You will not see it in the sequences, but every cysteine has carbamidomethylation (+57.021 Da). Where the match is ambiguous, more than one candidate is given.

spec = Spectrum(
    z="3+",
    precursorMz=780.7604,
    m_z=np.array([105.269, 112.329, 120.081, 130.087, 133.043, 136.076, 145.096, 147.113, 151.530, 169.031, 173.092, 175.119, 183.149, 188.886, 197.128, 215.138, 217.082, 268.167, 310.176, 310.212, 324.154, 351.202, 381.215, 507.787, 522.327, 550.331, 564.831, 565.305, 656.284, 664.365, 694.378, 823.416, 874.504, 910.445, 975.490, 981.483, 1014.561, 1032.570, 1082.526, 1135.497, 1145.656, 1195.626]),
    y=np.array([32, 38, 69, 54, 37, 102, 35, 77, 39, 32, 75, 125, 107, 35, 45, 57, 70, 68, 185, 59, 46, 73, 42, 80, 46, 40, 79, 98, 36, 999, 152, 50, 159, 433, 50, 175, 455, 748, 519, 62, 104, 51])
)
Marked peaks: y1 = 147.113, y2 = 310.176, y4 = 522.327, y6 = 694.378, y7 = 823.416, y8 = 910.445, y9 = 981.483, y10 = 1082.526, y11 = 1195.626, b3 = 324.154, b5 = 565.305, b6 = 664.365, b8 = 874.504, b10 = 1032.570, b11 = 1145.656, y1-NH3 = 130.087, b10-H2O = 1014.561, int(TA-CO) = 145.096, int(TA) = 173.092, int(VP) = 197.128, int(TL) = 215.138, int(SE) = 217.082, int(PIG) = 268.167, int(IVP) = 310.212, imm Y = 136.076
Top candidate: PPEQIVPIGTLLTASEGDLVYK - confident, 99%
Monoisotopic mass: 2339.2624 Da
Explained intensity: 83%
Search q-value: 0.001
Protein's organism: Trypanosoma brucei
Neutral mass: 2339.259 Da
Termini: one end was not made by the enzyme

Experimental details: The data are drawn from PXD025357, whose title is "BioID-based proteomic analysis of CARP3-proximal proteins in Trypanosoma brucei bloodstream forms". The analysed material came from Trypanosoma brucei. Sample conditions: material: cells; time: bloodstream form. The digest was prepared with trypsin. Spectra were acquired on Q Exactive. Where isotope peaks gave a fragment's charge, it was converted to its singly charged m/z.